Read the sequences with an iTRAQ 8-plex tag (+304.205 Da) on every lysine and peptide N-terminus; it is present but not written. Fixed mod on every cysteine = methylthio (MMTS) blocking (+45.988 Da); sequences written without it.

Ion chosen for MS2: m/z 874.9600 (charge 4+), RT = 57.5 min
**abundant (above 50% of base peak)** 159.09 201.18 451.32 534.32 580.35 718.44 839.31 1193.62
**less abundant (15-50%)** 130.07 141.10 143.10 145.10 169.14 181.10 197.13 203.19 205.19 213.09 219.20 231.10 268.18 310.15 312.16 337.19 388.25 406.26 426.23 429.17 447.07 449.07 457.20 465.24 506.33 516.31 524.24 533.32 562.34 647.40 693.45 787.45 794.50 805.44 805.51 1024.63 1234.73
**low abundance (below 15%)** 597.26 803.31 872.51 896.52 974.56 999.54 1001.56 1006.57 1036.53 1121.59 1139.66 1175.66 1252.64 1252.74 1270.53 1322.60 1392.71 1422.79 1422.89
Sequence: TQLASWSDPTEETGPVAGILDTETLEK (prob. 90%)
Calculated mass: 3495.8082 Da
Share of listed intensity explained: 47%
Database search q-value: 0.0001
Species: Homo sapiens
Neutral mass: 3495.811 Da
Matched peaks: 159.09 imm. W, 406.26 b(1), 451.32 y(1), 457.20 int. PTEE, 506.33 a(2), 516.31 b(2)-H2O, 534.32 b(2), 562.34 y(2)-H2O, 580.35 y(2), 647.40 b(3), 693.45 y(3), 718.44 b(4), 787.45 b(5)-H2O, 794.50 y(4), 1006.57 y(6)-H2O, 1121.59 y(7)-H2O, 1193.62 b(8), 1422.79 y(10)

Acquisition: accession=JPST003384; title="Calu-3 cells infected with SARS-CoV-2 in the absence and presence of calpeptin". Origin (species): Homo sapiens. Sample conditions: strain: Calu-3; material: cells. Proteins were cut into peptides with trypsin. The data come from TripleTOF 5600.